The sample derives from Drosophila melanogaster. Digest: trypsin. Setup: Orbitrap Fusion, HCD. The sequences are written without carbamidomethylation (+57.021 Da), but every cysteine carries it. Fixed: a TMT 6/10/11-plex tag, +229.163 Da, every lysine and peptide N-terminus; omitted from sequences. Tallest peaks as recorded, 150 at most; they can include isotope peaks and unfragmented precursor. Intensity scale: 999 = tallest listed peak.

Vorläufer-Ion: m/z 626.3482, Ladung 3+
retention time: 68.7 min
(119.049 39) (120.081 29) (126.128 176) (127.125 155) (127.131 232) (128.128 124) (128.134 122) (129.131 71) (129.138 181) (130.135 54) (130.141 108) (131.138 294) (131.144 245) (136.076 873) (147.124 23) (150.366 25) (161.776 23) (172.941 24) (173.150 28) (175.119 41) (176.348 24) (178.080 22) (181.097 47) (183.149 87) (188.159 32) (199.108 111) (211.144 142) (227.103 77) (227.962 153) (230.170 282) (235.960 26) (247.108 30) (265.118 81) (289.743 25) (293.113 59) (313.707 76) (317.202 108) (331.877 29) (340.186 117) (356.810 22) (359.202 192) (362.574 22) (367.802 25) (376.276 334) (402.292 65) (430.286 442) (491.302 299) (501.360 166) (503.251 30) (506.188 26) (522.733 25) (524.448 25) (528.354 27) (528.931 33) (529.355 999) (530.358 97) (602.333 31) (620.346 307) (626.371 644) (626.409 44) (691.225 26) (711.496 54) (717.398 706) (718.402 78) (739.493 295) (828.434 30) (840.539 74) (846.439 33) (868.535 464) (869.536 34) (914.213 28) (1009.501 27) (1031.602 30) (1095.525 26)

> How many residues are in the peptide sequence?
12 residues.

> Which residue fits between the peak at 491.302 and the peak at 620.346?
The separation is 129.044, consistent with glutamate (E) at residue mass 129.043.

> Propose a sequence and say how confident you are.
SLVPLEYEPEDK
Confidence: 99%

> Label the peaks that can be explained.
376.276 y1, 491.302 y2, 620.346 y3, 717.398 y4, 359.202 y4^2, 846.439 y5, 1009.501 y6, 317.202 b1, 430.286 b2, 529.355 b3, 739.493 b5, 868.535 b6, 1031.602 b7, 602.333 y3-H2O, 828.434 y5-H2O, 402.292 a2, 501.360 a3, 711.496 a5, 840.539 a6, 183.149 internal PL-CO, 199.108 internal EP-CO, 211.144 internal PL, 227.103 internal EP, 265.118 internal EY-CO, 293.113 internal EY, 340.186 internal PLE, 503.251 internal PLEY, 136.076 immonium Y, 230.170 intact tag, 126.128 tag reporter, 127.125 tag reporter, 127.131 tag reporter, 128.128 tag reporter, 128.134 tag reporter, 129.131 tag reporter, 129.138 tag reporter, 130.135 tag reporter, 130.141 tag reporter, 131.138 tag reporter, 131.144 tag reporter, 530.358 b3+i, 718.402 y4+i, 869.536 b6+i

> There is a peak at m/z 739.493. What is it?
The ion b5 accounts for m/z 739.493: the first 5 residues (SLVPL), charge 1+.

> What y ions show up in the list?
y1, y2, y3, y4, y5 and y6.